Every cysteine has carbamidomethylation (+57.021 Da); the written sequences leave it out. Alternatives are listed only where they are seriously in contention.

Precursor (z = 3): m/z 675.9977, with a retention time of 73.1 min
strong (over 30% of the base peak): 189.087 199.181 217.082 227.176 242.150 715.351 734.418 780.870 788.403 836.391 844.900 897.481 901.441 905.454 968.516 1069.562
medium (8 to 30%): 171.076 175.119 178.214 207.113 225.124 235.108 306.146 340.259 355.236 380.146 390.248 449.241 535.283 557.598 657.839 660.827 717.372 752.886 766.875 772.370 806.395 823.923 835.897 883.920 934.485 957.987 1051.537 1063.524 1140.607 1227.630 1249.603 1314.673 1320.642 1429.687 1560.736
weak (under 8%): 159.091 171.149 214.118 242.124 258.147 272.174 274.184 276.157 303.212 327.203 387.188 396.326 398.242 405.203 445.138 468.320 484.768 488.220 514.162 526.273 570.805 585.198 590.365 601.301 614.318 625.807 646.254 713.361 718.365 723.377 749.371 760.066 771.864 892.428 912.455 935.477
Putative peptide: SEYAAALAWEKGSSGLEEK
Certainty: near certain
Could also be: none close
Modifications: none; Bond coverage: 13 of 18; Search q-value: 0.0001; Observed mass: 2024.971 Da; Residues whose order the peaks leave open: S1-E2, S13-L16, E18-K19
Peak assignments: 276.157 (y2 +EK) | 405.203 (y3 +E) | 749.371 (y7) | 806.395 (y8 +G) | 934.485 (y9 +K) | 1063.524 (y10 +E) | 1249.603 (y11 +W) | 1320.642 (y12 +A) | 660.827 (y12++) | 717.372 (y13++ +L) | 752.886 (y14++ +A) | 788.403 (y15++ +A) | 823.923 (y16++ +A) | 905.454 (y17++ +Y) | 217.082 (b2 +SE) | 380.146 (b3 +Y) | 258.147 (y2-H2O) | 387.188 (y3-H2O) | 189.087 (a2) | 214.118 (int AAA) | 306.146 (int YAA) | 327.203 (int AAAL) | 159.091 (imm(W))
Probable second peptide in the scan: LLLQMDSSATAYGSTVSKR, charge 3, m/z 676.69; its peaks: 175.119 (y1) | 227.176 (b2) | 303.212 (y2) | 340.259 (b3) | 390.248 (y3) | 468.320 (b4) | 590.365 (y5) | 734.418 (y7) | 897.481 (y8) | 968.516 (y9) | 1069.562 (y10) | 1140.607 (y11) | 1227.630 (y12) | 1314.673 (y13) | 1429.687 (y14) | 1560.736 (y15)

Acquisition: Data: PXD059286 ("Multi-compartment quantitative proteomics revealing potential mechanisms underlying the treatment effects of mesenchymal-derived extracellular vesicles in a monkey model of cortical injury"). This sample is of Macaca mulatta origin. Recorded for this sample: material: depleted plasma; health: cortical injury of primary motor cortex; time: 14 days after injury (before second infusion). Digestion of the proteins employed trypsin. Instrument: Orbitrap Fusion Lumos; fragmentation: HCD.